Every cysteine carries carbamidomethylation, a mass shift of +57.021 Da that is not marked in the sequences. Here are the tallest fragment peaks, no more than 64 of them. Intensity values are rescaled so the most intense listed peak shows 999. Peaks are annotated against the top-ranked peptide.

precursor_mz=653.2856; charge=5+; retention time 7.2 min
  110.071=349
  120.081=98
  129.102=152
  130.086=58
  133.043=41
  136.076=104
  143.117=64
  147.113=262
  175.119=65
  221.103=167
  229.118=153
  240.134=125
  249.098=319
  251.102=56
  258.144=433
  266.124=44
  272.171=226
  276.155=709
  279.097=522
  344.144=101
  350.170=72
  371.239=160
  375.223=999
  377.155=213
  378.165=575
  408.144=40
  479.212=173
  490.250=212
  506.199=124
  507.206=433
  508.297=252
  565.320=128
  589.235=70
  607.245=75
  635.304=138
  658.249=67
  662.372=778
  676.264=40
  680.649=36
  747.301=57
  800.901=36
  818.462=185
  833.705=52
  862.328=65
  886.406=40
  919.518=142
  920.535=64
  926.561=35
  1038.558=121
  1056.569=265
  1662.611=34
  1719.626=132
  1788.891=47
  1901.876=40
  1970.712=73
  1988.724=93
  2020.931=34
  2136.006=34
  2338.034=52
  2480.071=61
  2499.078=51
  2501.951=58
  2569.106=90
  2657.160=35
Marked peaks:
| m/z | ion |
|---|---|
| 175.12 | y1 +R |
| 272.17 | y2 +P |
| 371.24 | y3 +V |
| 508.30 | y4 +H |
| 565.32 | y5 +G |
| 662.37 | y6 +P |
| 818.46 | y8 +GV |
| 919.52 | y9 +T |
| 1056.57 | y10 +H |
| 800.90 | y16^2+ |
| 1901.88 | y19 +GED |
| 2136.01 | y21 +PH |
| 2338.03 | y23 +DS |
| 2569.11 | y25 +AC |
| 249.10 | b2 +[-17.0265]-QH |
| 377.16 | b3 +Q |
| 506.20 | b4 +E |
| 607.25 | b5 +T |
| 1662.61 | b15 |
| 1719.63 | b16 +G |
| 1988.72 | b19 +PGD |
| 2501.95 | b24 |
| 1038.56 | y10-18 |
| 2020.93 | y20-18 |
| 2480.07 | y24-18 |
| 589.24 | b5-18 |
| 676.26 | b6-18 |
| 747.30 | b7-18 |
| 1970.71 | b19-18 |
| 221.10 | a2 |
| 240.13 | int(TGV-18) |
| 258.14 | int(TGV) |
| 266.12 | int(HQ) |
| 110.07 | imm H |
| 120.08 | imm F |
| 133.04 | imm C(cam) |
Top candidate: [-17.0265]-QHQETSACDSPHGEDGPGDFAHTGVPGHVPR
Confidence in the match: 99%
Also possible: none
Modified residues: cyclisation to pyroglutamate on the N-terminus; Formula: C136H196N44O49S; Error: -0.1 ppm; Explained intensity: 50%; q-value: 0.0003; Order taken from the database: Q1-H2, A7-C8, D9-S10, P11-H12, G13-D15, P17-D19, F20-A21

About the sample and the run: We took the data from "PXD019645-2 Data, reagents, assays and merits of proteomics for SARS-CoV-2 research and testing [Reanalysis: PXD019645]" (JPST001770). Protease: trypsin. Mass spectrometer: Orbitrap Fusion Lumos.